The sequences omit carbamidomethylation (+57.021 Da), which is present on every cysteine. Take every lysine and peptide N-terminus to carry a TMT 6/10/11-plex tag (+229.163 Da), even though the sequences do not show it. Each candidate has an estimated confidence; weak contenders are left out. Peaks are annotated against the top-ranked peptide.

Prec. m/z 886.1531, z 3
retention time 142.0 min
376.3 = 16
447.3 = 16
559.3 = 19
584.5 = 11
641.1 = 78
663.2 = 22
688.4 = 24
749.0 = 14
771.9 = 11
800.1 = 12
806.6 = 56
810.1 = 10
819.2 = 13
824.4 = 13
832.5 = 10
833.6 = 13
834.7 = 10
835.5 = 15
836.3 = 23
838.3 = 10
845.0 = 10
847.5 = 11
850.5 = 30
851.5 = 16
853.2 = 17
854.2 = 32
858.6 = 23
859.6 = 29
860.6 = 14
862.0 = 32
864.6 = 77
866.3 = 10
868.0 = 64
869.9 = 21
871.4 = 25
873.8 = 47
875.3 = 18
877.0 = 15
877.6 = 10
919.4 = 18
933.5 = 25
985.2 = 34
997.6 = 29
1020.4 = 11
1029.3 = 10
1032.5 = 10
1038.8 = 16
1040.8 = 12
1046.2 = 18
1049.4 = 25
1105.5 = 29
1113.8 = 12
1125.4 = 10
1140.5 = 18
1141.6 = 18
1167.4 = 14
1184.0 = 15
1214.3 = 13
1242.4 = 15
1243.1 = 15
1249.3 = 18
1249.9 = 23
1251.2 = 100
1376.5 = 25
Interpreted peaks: y1 +K (376.3); y2 +A (447.3); y4 +SE (663.2); y6++ +FK (584.5); y7++ +I (641.1); y9++ +TD (749.0); y12++ +NIN (919.4); y13++ +M (985.2); b3 +SLE (559.3); b4 +E (688.4); b6 +MN (933.5); b10 (1376.5); b13++ +IFK (997.6); b12-H2O++ (810.1); b12++ or b5 (819.2)
Peptide matches:
- SLEEMNINTDIFKSEAK, 0.99
Formula: C108[13C]12H197N24[15N]3O37S
Intensity explained: 25%
Bond coverage: 10 of 16
From protein: Isoform 4 of Inhibitor of nuclear factor kappa-B kinase-interacting protein (IKBIP, Q70UQ0-4)
Protein positions: 162-178
Protein's organism: Homo sapiens
Order taken from the database: S1-E3, I7-N8, T9-D10, F12-K13, S14-E15

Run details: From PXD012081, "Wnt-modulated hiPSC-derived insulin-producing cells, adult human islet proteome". Sample origin: Homo sapiens. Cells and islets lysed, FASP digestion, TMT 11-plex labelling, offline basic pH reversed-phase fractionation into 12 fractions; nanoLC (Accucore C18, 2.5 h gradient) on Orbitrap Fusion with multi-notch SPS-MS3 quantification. Recorded for this sample: run type: fraction series; material: hiPSC-derived pancreatic endocrine cells and adult pancreatic islets (mixed in TMT pool); extract: basic pH reversed-phase peptide fraction. Proteins were digested with trypsin. Measured on Orbitrap Fusion (CID). Low-resolution MS/MS; allow 0.5 m/z on fragment masses.